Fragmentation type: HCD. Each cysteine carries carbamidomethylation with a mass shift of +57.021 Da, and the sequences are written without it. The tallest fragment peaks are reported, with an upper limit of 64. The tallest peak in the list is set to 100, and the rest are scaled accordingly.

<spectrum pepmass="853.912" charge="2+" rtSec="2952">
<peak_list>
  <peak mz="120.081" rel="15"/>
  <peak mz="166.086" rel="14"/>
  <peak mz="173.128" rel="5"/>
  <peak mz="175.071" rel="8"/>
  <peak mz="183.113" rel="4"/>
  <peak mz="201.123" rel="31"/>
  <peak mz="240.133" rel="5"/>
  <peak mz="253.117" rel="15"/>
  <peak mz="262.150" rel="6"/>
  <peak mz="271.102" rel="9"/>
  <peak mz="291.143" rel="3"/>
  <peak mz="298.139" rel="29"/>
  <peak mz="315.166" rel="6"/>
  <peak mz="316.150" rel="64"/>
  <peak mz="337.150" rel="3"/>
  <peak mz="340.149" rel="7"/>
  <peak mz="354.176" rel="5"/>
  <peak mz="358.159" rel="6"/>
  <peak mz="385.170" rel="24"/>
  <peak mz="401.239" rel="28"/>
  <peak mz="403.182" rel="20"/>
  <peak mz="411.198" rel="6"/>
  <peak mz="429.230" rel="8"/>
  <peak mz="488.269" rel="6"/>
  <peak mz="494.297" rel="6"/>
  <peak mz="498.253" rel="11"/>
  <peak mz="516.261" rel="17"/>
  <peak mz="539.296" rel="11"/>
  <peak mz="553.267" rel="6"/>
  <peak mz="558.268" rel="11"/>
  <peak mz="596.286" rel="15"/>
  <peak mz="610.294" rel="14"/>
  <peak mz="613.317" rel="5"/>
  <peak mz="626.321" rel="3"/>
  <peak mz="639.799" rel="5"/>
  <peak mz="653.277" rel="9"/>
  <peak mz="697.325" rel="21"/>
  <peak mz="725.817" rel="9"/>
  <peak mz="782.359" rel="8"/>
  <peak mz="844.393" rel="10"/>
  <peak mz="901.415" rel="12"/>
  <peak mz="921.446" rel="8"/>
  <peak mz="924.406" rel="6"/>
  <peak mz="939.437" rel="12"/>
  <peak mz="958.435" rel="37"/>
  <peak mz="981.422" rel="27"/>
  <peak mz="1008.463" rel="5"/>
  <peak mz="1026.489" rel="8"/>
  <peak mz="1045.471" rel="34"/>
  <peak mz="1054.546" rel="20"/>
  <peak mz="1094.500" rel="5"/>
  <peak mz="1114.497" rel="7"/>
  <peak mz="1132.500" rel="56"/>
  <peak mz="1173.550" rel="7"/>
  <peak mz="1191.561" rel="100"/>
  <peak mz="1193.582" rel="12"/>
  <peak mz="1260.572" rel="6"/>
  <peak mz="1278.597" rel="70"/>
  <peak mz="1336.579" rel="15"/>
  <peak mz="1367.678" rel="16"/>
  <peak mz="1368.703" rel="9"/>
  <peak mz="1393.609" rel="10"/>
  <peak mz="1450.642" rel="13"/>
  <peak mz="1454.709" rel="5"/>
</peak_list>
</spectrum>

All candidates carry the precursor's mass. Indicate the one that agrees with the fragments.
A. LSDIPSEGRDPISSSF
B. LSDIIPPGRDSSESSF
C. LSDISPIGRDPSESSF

Chosen: C (LSDISPIGRDPSESSF).

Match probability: 0.99
Matched peaks:
166.086 → y1 +F
253.117 → y2 +S
340.149 → y3 +S
653.277 → y6 +PSE
924.406 → y8 +RD
981.422 → y9 +G
1094.500 → y10 +I
1191.561 → y11 +P
596.286 → y11(2+)
1278.597 → y12 +S
639.799 → y12(2+)
201.123 → b2 +LS
316.150 → b3 +D
429.230 → b4 +I
516.261 → b5 +S
613.317 → b6 +P
1054.546 → b10
1367.678 → b13 +PSE
1454.709 → b14 +S
1173.550 → y11-H2O
1260.572 → y12-H2O
183.113 → b2-H2O
298.139 → b3-H2O
498.253 → b5-H2O
173.128 → a2
401.239 → a4
488.269 → a5
175.071 → int SS
403.182 → int SDIS
120.081 → Imm-F